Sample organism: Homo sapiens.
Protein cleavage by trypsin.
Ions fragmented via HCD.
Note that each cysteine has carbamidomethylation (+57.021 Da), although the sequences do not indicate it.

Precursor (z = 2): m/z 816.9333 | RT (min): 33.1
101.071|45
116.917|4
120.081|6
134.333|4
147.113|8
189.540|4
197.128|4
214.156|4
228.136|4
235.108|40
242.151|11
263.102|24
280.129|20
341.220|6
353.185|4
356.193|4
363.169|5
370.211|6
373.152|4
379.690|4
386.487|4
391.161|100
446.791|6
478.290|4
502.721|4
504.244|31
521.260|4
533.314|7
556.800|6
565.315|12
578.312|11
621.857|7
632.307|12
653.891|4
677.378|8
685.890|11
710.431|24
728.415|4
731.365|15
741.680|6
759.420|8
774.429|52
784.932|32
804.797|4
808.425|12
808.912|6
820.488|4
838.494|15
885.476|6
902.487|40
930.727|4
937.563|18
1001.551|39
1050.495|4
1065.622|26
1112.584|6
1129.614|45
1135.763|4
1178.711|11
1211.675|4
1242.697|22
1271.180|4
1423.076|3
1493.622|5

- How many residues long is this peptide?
  A total of 13 residues.

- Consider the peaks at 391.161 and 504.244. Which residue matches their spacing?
  The gap is 113.083, which matches leucine or isoleucine (L/I), residue mass 113.084.

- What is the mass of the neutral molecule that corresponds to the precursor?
  Taking the proton mass 1.00728 off the m/z and then multiplying by 2 gives 1631.852 Da.

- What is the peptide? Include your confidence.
  DFQIQVQPVRM[Oxidation]QK (99%)

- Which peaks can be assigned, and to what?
  101.071: imm. Q; 120.081: imm. F; 147.113: y1; 197.128: PV internal; 214.156: QI-CO internal; 228.136: QV internal; 235.108: a2; 242.151: QI internal; 263.102: b2; 341.220: IQV internal; 356.193: QVQ internal; 363.169: a3; 370.211: QIQ internal; 373.152: b3-H2O; 391.161: b3; 504.244: b4; 533.314: y9-CH4SO^2; 556.800: y9-NH3^2; 565.315: y9^2; 578.312: y4; 621.857: y10^2; 632.307: b5; 677.378: y5; 685.890: y11^2; 710.431: y6-CH4SO; 731.365: b6; 759.420: y12^2; 774.429: y6; 784.932: prec-CH4SO^2; 808.425: prec-NH3^2; 838.494: y7-CH4SO; 885.476: y7-NH3; 902.487: y7; 937.563: y8-CH4SO; 1001.551: y8; 1065.622: y9-CH4SO; 1112.584: y9-NH3; 1129.614: y9; 1211.675: b10; 1242.697: y10

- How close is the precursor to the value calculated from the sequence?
  By calculation the m/z is 816.9300, which means an error of +4.1 ppm.

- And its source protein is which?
  Inositol 1,4,5-triphosphate receptor associated 1 (IRAG1, Q9Y6F6), residues 430 to 442.

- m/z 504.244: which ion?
  m/z 504.244 represents b4, namely the first 4 residues (DFQI), charge 1+.

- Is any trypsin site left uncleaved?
  The chain stayed uncut after R10, which makes 1.